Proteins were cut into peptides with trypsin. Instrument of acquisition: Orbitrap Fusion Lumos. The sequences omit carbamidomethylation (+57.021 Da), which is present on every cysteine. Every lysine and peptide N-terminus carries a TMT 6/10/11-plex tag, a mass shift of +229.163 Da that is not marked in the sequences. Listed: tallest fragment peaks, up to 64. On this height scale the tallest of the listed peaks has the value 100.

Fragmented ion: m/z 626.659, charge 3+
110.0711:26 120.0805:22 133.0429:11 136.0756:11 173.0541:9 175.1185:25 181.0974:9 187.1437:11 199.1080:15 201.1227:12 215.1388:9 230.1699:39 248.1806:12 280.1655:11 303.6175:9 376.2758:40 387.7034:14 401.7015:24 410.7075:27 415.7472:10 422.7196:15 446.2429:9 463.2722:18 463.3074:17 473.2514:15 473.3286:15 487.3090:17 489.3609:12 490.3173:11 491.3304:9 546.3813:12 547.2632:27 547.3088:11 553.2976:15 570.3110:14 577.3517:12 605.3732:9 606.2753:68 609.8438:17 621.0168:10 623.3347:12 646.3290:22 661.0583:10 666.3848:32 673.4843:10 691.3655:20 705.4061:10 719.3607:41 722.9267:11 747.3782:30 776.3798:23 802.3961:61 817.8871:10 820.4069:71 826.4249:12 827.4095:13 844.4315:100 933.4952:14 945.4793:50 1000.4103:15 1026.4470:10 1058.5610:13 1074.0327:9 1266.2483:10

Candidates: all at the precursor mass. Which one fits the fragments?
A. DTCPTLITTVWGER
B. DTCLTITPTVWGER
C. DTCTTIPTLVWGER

Candidate B. Ion types: b and y; matched: 7 for A, 14 for B and 6 for C.

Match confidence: secure
Matched peaks:
133.0429,C(cam) immonium
175.1185,y1
181.0974,y3²⁺
187.1437,int LT-CO
199.1080,int TP
201.1227,int TV
215.1388,int LT
230.1699,whole tag
422.7196,y7²⁺
446.2429,b2
547.2632,y4
606.2753,b3
646.3290,y5
691.3655,a4
719.3607,b4
747.3782,y6
802.3961,b5-H2O
820.4069,b5
826.4249,y7-H2O
827.4095,y7-NH3
844.4315,y7
933.4952,b6
945.4793,y8
1058.5610,y9